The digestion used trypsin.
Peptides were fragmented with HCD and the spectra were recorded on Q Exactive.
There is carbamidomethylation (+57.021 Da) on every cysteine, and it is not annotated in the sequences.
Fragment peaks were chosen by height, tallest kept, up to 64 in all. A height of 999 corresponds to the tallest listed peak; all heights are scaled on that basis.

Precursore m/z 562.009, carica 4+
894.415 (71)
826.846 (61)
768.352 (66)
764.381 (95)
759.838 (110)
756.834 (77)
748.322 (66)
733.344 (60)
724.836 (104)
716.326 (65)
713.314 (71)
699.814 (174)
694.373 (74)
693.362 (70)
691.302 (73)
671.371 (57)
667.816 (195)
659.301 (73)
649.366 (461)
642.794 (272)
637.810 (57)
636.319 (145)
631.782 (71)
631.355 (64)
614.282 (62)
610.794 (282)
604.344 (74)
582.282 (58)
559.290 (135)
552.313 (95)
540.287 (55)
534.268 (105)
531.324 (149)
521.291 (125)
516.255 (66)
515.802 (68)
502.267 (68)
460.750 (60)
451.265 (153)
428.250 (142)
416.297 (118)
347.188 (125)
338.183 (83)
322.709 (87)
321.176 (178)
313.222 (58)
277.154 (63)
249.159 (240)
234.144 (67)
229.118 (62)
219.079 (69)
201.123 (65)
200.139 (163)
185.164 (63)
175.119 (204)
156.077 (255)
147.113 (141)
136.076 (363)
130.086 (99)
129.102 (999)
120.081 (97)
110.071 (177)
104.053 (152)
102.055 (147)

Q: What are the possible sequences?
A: AKIDMSSNNGCM[+15.9949]RDPTLYR
Reliability: firm, 99%

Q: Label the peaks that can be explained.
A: 649.366: y5, 136.076: imm(Y), 610.794: y10-CH4SO++, 642.794: y10++, 175.119: y1, 667.816: y11-CH4SO++, 699.814: y11++, 200.139: b2, 451.265: y3, 104.053: imm(M), 428.250: b4, 559.290: b5, 534.268: y8++, 724.836: y12-CH4SO++, 552.313: y4, 338.183: y2, 756.834: y12++, 691.302: y11-NH3++, 502.267: y8-CH4SO++, 748.322: y12-NH3++, 716.326: b7-NH3, 631.355: y5-H2O, 614.282: y9++, 460.750: y7++, 582.282: y9-CH4SO++, 313.222: b3

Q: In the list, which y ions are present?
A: y1, y2, y3, y4, y5, y7, y8, y9, y10, y11 and y12.

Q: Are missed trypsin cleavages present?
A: Count: 2. Location: after K2 and R13.

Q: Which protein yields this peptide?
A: Bifunctional glutamate/proline--tRNA ligase (EPRS1, P07814), residues 340 to 358.

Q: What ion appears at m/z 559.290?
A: m/z 559.290 is labelled b5, which refers to the first 5 residues (AKIDM), charge 1+.